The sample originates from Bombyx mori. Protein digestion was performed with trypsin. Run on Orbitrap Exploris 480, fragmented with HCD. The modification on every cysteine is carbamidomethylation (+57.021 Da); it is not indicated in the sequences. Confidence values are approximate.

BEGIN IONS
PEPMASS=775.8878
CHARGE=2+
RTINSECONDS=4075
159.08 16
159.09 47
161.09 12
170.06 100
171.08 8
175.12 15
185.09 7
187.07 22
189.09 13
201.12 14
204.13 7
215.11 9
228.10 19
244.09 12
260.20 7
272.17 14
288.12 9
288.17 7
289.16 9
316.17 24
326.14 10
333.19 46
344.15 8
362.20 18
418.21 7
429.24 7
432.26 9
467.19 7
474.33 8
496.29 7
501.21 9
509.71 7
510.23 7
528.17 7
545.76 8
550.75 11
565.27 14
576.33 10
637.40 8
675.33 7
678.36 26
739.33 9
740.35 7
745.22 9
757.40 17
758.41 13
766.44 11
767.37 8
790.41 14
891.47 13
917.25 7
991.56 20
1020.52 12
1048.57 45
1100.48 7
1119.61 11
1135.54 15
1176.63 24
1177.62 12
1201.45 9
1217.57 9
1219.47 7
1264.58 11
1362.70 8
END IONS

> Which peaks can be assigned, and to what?
y2 +IK (260.20); y4 +TL (474.33); y5 +Y (637.40); y6 +E (766.44); y8 +PQ (991.56); y8++ (496.29); y9 +G (1048.57); y10 +A (1119.61); y11 +G (1176.63); y13 +GE (1362.70); b2 +ST (189.09); b2-H2O (171.08); b3-H2O (228.10); a2 (161.09); internal GEG (244.09); internal TGE (288.12)

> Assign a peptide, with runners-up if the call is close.
STGEGAGPQEYTLIK
Probability correct: 99%
Other possibilities: none found

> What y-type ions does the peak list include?
y2, y4, y5, y6, y8, y9, y10, y11 and y13.